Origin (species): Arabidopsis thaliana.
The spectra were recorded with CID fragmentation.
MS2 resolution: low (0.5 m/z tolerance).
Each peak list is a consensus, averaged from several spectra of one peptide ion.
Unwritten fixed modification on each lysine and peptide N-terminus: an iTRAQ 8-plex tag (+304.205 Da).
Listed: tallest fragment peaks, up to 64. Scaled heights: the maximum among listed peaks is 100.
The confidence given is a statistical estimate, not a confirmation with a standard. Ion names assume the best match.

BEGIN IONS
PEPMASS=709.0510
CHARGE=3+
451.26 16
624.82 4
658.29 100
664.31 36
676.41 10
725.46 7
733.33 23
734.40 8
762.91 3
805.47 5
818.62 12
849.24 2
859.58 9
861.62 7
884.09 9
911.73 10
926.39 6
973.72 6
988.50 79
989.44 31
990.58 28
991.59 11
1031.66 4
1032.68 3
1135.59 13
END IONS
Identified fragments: 676.41 y4, 733.33 y5 +G, 988.50 y8 +PSA, 1135.59 y9 +F, 624.82 y10++ +L, 725.46 b12++, 818.62 b13++ +W, 911.73 b14++ +W, 859.58 b6-H2O, 734.40 y5 iso1, 989.44 y8 iso1
Putative peptide: ISSVVSLFPSAGWWER (0.90)
Matched intensity: 47% | Order taken from the database: I1-S6, P9-A11, E15-R16